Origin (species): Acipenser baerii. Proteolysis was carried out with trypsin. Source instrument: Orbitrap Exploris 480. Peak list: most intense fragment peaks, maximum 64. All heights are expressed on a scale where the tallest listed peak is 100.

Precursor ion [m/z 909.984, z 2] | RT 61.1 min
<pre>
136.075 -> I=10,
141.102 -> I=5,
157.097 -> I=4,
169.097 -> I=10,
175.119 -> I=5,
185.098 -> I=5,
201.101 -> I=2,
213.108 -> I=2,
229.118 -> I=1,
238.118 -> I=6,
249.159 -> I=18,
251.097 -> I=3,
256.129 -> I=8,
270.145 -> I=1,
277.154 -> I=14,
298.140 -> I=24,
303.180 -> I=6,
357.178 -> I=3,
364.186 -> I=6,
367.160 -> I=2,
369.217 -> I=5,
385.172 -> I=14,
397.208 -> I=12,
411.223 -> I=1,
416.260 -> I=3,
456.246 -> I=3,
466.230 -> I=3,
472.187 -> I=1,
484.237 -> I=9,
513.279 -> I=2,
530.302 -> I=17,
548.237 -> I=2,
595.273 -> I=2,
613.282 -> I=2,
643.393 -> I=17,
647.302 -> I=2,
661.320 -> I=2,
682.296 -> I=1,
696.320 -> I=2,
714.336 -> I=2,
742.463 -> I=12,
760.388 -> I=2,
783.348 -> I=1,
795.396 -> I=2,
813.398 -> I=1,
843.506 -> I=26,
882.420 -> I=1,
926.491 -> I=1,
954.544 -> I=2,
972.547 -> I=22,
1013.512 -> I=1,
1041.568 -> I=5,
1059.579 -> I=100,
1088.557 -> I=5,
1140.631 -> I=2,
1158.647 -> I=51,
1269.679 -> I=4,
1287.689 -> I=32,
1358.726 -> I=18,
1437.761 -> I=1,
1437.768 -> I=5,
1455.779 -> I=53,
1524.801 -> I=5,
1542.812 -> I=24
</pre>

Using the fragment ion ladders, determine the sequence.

The 2+ precursor at m/z 909.984 corresponds to a neutral mass of 1817.953 Da.

Start at 19.018 (water plus a proton) and follow the y series from the C-terminus:
y1 175.119: +156.101 = R
y2 303.180: +128.061 = Q
y3 416.260: +113.080 = L/I
y4 530.302: +114.042 = N
y5 643.393: +113.091 = L/I
y6 742.463: +99.070 = V
y7 843.506: +101.043 = T
y8 972.547: +129.041 = E
y9 1059.579: +87.032 = S
y10 1158.647: +99.068 = V
y11 1287.689: +129.042 = E
y12 1358.726: +71.037 = A
y13 1455.779: +97.053 = P
y14 1542.812: +87.033 = S
Delta (MH+ - last y): 276.15 = possibly L/I + Y (order not shown)

b series | from N-terminus | start H+ (1.007):
b2 277.154: +276.147 = possibly L/I + Y (order not shown)
b3 364.186: +87.032 = S
b? 661.320: +297.134 = a gap of unknown composition
b? 760.388: +99.068 = V

These steps get as far as [gap 276.147]SPAEVSETVLNLQR, leaving the gaps open. L stands for leucine or isoleucine, which have the same mass.

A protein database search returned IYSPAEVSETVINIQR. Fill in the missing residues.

- IY: calculated 276.147, observed 276.147
Calculated mass 1817.952 Da; observed 1817.953 Da.

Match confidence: almost certain
Peak identities: y(1) (175.119), y(2) (303.180), y(3) (416.260), y(4) (530.302), y(5) (643.393), y(6) (742.463), y(7) (843.506), y(8) (972.547), y(9) (1059.579), y(10) (1158.647), y(11) (1287.689), y(12) (1358.726), y(13) (1455.779), y(14) (1542.812), b(2) (277.154), b(3) (364.186), b(6) (661.320), b(7) (760.388), y(4)-NH3 (513.279), y(8)-H2O (954.544), y(9)-H2O (1041.568), y(10)-H2O (1140.631), y(11)-H2O (1269.679), y(13)-H2O (1437.768), y(14)-H2O (1524.801), a(2) (249.159), int. PA-CO (141.102), int. PA (169.097), int. EV (229.118), int. SPA-H2O (238.118), int. SPA (256.129), int. PAE (298.140), int. SPAE (385.172), int. PAEV (397.208), int. PAEVS (484.237), int. PAEVSE (613.282), immonium Y (136.075)